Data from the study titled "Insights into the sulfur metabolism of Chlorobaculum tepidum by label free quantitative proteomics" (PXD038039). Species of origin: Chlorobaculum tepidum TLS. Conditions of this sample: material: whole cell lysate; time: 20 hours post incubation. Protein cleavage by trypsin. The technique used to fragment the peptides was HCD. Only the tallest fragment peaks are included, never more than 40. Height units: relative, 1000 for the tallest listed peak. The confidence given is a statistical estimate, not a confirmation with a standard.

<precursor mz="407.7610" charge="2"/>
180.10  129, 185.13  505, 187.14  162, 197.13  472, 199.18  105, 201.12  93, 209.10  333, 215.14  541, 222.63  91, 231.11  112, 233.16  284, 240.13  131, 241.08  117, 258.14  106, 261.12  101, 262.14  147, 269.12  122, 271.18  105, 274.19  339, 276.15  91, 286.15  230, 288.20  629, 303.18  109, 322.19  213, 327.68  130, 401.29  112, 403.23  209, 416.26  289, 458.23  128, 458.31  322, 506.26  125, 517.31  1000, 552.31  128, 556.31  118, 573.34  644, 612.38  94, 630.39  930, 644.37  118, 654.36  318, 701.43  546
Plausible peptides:
* LAITIQR (99%)
Chemical formula: C36H67N11O10 | Theoretical neutral mass: 813.5072 Da | Explained intensity: 35% | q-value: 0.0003 | From protein: histidine kinase (CT1358, Q8KCQ5) | Residues: 327-333 | Order not fixed by the main ion series: Q6-R7
Peak assignments:
* 185.13 = b2
* 286.15 = y2-NH3
* 303.18 = y2
* 416.26 = y3
* 517.31 = y4
* 612.38 = y5-H2O
* 630.39 = y5
* 701.43 = y6